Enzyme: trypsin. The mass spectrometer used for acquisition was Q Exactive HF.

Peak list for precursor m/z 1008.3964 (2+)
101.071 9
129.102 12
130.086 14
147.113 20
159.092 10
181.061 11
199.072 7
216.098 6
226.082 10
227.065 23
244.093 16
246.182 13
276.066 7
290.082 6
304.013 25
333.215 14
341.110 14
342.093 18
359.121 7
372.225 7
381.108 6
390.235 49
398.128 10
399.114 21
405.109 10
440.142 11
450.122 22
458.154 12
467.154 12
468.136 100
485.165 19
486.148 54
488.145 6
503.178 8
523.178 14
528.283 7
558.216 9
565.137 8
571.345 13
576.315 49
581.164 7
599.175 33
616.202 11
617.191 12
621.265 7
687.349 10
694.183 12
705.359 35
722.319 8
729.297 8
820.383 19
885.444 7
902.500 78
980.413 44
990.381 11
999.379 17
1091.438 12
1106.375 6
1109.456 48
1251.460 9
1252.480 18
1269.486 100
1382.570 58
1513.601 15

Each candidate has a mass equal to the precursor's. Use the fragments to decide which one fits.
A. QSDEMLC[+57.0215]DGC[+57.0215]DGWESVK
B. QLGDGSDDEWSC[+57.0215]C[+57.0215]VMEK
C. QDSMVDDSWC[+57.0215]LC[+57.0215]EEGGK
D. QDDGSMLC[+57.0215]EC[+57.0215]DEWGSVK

Choose D, QDDGSMLC[+57.0215]EC[+57.0215]DEWGSVK. A count of matched b and y ions gives 7 for A, 1 for B, 2 for C and 15 for D.

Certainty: 99%
Peak annotations:
1269.49  y10
1382.57  y11
486.15  b5-NH3
390.24  y4
576.32  y5
1109.46  y9
980.41  y8
705.36  y6
227.07  b2-NH3
399.11  b4-NH3
147.11  y1
485.17  b5-H2O
820.38  y7
342.09  b3-NH3
999.38  parent-H2O²⁺
244.09  b2
1513.60  y12
341.11  b3-H2O
130.09  y1-NH3
333.22  y3
246.18  y2
129.10  y1-H2O
617.19  b6-NH3
1091.44  y9-H2O
616.20  b6-H2O
226.08  b2-H2O
159.09  immonium W
405.11  internal EC[+57.0215]D
687.35  y6-H2O
398.13  b4-H2O
101.07  a1
565.14  internal C[+57.0215]EC[+57.0215]D
503.18  b5
359.12  b3
372.23  y4-H2O
276.07  internal C[+57.0215]D
290.08  internal C[+57.0215]E
216.10  a2